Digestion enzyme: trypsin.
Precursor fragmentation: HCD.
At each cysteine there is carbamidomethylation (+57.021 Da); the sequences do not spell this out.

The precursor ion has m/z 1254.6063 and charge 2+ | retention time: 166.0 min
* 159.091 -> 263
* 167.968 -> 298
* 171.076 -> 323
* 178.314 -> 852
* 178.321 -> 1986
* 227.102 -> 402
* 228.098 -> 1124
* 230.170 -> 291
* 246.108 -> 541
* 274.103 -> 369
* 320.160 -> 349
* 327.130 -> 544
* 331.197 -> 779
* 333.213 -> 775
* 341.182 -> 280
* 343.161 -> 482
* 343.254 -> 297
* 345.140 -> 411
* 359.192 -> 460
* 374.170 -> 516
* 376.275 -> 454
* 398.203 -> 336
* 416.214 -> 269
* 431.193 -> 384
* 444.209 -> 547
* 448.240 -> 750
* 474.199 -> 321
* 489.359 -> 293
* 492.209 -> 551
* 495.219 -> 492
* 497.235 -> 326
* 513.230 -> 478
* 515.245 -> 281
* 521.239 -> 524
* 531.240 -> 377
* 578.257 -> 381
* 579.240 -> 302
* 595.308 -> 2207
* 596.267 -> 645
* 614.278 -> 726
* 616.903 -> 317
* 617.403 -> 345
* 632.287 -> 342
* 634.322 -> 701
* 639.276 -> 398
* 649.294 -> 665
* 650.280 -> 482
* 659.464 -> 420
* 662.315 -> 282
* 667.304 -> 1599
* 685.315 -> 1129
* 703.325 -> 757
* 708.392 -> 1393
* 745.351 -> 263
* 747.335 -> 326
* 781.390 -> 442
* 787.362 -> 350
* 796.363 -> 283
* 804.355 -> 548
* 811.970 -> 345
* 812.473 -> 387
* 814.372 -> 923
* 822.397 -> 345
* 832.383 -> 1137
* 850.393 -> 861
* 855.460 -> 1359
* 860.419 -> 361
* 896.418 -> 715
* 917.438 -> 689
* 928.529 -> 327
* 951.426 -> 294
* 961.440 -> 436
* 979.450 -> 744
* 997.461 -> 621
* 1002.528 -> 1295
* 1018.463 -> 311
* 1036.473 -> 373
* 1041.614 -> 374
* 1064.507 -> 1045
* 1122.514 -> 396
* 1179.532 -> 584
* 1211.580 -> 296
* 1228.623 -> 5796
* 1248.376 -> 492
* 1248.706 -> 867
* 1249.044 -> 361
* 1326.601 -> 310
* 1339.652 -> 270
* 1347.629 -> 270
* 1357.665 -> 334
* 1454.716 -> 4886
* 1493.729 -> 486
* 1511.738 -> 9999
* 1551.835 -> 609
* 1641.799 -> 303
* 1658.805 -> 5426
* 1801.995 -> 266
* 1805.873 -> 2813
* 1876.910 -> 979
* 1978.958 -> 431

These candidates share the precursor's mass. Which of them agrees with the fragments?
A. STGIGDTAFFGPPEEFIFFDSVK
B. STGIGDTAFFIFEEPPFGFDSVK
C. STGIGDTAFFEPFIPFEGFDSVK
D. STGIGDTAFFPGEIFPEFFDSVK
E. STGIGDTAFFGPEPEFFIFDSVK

The peptide is STGIGDTAFFGPEPEFFIFDSVK (E).

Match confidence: firm, 99%
Peak identities: 333.213 [y3], 448.240 [y4], 595.308 [y5], 708.392 [y6], 855.460 [y7], 1002.528 [y8], 1228.623 [y10], 1357.665 [y11], 1454.716 [y12], 1511.738 [y13], 1658.805 [y14], 1805.873 [y15], 1876.910 [y16], 246.108 [b3], 359.192 [b4], 416.214 [b5], 531.240 [b6], 632.287 [b7], 703.325 [b8], 850.393 [b9], 997.461 [b10], 1339.652 [y11-H2O], 1493.729 [y13-H2O], 171.076 [b2-H2O], 228.098 [b3-H2O], 341.182 [b4-H2O], 398.203 [b5-H2O], 513.230 [b6-H2O], 614.278 [b7-H2O], 685.315 [b8-H2O], 832.383 [b9-H2O], 979.450 [b10-H2O], 1036.473 [b11-H2O], 331.197 [a4], 822.397 [a9], 227.102 [int(PE)], 274.103 [int(GDT)], 320.160 [int(TAF)], 343.161 [int(GIGD)], 345.140 [int(GDTA)], 374.170 [int(PEF)], 431.193 [int(FGPE)], 521.239 [int(PEFF)], 634.322 [int(PEFFI)], 747.335 [int(PEPEFF)], 781.390 [int(PEFFIF)]